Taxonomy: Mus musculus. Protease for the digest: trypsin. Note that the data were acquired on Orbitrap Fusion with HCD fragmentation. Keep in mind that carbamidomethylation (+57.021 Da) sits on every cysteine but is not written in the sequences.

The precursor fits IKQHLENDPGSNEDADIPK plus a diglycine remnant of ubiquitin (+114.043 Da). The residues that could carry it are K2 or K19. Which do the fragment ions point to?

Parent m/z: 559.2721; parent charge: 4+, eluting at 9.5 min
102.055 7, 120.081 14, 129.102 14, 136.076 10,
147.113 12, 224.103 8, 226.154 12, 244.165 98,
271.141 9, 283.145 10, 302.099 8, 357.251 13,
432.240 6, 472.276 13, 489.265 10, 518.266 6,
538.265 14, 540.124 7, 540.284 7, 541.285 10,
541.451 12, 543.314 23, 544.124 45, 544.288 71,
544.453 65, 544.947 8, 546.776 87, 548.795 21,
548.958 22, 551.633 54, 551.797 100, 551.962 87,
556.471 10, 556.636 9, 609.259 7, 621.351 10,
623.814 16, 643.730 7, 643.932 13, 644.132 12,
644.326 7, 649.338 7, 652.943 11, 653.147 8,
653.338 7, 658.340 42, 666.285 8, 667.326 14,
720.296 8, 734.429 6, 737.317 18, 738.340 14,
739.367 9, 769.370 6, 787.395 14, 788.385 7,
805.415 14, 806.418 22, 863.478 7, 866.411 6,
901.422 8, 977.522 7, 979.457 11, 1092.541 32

Fits K2, not K19: y2 at 244.165, b8^2+ at 546.776 and y6 at 658.340. Result: site K2, IK(+114.04)QHLENDPGSNEDADIPK.

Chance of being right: 99%
Peak labels: 147.113: y1 | 244.165: y2 | 357.251: y3 | 472.276: y4 | 543.314: y5 | 658.340: y6 | 787.395: y7 | 901.422: y8 | 621.351: b4 | 734.429: b5 | 863.478: b6 | 432.240: b6^2+ | 977.522: b7 | 489.265: b7^2+ | 1092.541: b8 | 546.776: b8^2+ | 623.814: b10^2+ | 667.326: b11^2+ | 129.102: y1-H2O | 226.154: y2-H2O | 769.370: y7-H2O | 538.265: b8-NH3^2+ | 302.099: internal DAD | 102.055: immonium E